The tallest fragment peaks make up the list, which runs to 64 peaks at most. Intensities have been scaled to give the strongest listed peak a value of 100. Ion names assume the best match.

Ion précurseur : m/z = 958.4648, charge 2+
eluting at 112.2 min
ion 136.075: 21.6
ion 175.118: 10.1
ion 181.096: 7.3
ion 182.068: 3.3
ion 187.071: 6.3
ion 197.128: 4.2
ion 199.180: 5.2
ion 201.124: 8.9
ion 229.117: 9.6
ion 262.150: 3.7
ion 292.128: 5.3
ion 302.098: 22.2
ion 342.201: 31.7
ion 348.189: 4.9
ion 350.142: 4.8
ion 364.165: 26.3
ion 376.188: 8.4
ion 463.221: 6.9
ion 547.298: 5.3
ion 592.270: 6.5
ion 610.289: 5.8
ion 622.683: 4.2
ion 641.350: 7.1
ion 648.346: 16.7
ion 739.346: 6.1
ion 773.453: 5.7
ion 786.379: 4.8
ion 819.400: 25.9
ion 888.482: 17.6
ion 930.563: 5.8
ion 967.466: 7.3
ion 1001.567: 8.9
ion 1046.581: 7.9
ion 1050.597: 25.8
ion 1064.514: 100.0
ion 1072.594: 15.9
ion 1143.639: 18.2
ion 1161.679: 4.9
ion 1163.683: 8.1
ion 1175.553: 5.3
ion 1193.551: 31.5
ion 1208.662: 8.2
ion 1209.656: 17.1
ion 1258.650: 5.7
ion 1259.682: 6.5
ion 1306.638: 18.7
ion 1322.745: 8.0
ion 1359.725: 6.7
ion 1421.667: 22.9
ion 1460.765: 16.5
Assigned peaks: y1 +R (175.12); y4 +PQF (547.30); y5 +T (648.35); y8 +GFD (967.47); y9 +P (1064.51); y10 +E (1193.55); y11 +I (1306.64); y12 +D (1421.67); b5 (610.29); y10-H2O (1175.55); b3-H2O (364.17); b5-H2O (592.27); internal IDI (342.20); internal SFI (348.19); internal FID (376.19); internal SFID (463.22)
ID: FSFIDIEPGFDTPQFR
Probability: 0.99
Precursor error: -0.1 ppm; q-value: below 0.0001; Source protein: Type IV methyl-directed restriction enzyme EcoKMcrB subunit (mcrB, P15005); Taxon: Escherichia coli; Precursor neutral mass: 1914.915 Da

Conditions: Taxonomy: Escherichia coli. The sample: strain: K-12; material: cell pellet; medium: M9 minimal medium with glucose. Enzymatic digestion was performed using trypsin. These are HCD spectra acquired on Q Exactive Plus.